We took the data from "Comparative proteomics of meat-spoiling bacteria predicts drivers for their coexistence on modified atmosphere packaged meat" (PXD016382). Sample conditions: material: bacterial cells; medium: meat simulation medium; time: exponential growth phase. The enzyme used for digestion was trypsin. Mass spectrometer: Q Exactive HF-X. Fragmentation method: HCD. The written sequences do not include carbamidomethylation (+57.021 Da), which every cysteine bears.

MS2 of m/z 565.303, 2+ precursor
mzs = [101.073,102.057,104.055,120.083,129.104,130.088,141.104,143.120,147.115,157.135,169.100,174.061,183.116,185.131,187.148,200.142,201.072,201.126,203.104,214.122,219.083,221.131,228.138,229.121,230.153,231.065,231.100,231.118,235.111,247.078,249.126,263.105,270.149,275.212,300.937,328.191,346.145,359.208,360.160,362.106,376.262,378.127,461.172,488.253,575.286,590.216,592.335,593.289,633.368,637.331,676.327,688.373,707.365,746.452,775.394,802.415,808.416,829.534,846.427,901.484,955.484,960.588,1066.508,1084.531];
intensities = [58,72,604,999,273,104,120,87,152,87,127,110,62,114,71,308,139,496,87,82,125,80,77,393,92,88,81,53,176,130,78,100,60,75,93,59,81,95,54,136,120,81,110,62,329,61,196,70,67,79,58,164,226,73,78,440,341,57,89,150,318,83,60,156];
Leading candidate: DLVNLSESPR (99%)
Modified residues: none
Chemical formula: C47H80N14O18
Monoisotopic mass: 1128.5775 Da
Cleavages seen: 7 of 9
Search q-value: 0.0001
Organism: Carnobacterium maltaromaticum
Measured neutral mass: 1128.591 Da
Annotation: 102.057: immonium E, 201.126: a2, 229.121: b2, 328.191: b3, 359.208: y3, 488.253: y4, 575.286: y5, 688.373: y6, 802.415: y7, 901.484: y8, 955.484: b9
Likely interfering peptide: MDDFTEFTDSETKK, 3+, precursor 565.26. Ions: 147.115: y1, 247.078: b2, 275.212: y2, 362.106: b3, 376.262: y3, 592.335: y5, 707.365: y6, 808.416: y7, 1084.531: y9